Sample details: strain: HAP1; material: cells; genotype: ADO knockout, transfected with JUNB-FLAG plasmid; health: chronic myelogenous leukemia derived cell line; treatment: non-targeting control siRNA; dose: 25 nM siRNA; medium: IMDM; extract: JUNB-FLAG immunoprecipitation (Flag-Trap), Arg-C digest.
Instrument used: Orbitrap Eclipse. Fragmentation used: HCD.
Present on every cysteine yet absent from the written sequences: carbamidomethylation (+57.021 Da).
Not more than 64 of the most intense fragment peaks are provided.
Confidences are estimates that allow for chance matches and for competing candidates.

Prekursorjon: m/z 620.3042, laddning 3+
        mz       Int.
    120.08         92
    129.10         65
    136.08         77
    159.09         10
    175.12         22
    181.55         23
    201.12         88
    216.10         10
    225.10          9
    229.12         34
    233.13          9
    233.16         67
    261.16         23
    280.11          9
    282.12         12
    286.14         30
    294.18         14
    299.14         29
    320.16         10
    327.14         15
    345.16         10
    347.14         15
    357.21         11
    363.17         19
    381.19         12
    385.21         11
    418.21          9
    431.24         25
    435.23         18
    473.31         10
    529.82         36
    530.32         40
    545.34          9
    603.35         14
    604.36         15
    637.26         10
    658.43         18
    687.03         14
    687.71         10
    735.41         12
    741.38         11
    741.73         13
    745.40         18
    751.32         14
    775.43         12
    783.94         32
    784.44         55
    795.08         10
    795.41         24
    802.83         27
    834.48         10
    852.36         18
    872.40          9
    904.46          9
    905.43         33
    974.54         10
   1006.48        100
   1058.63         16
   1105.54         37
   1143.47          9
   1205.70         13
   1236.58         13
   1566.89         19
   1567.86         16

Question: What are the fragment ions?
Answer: {"F immonium": 120.08, "y1-H2O+": 129.10, "a2+": 233.16, "b2+": 261.16, "y2+": 294.18, "int. NMV": 345.16, "int. TNM": 347.14, "int. FTN": 363.17, "y3+": 431.24, "y6+": 745.40, "y7+": 905.43, "y8+": 1006.48, "y9+": 1105.54, "y10+": 1236.58}

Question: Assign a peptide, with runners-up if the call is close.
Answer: {"IFFTNMVTCSQVHFK": "99%"}

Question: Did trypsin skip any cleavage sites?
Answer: No, none.

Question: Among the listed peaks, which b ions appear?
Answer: b2.

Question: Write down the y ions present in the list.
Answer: y2, y3, y6, y7, y8, y9 and y10.